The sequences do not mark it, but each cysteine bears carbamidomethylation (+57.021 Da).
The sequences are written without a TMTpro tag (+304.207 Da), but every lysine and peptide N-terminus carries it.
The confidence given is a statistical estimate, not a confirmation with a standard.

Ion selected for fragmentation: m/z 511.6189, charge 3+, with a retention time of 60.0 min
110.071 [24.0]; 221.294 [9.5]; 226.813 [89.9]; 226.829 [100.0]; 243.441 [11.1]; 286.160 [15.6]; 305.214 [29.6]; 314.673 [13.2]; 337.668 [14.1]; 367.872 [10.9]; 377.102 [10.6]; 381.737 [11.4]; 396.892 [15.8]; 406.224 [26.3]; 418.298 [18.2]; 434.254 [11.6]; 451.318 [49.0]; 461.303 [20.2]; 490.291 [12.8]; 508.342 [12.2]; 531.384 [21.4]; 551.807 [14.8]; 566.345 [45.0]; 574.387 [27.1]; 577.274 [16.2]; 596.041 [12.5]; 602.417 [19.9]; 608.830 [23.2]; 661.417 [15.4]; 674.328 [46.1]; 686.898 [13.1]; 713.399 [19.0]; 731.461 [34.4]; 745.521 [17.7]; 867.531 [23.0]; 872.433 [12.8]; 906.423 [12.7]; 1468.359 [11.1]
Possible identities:
  VGLSPTPCLER, 0.99
Modifications: only the fixed ones
Elemental formula: C60[13C]7H114N16[15N]2O20S
Calculated monoisotopic mass: 1531.8353 Da
Bonds covered: 5 of 10
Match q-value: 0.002
Neutral mass: 1531.835 Da
Explained peaks:
305.214: intact tag
337.668: y5++
461.303: b2
574.387: b3
577.274: y4
661.417: b4
674.328: y5
872.433: y7

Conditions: Digested with trypsin. Acquisition instrument: Orbitrap Fusion Lumos.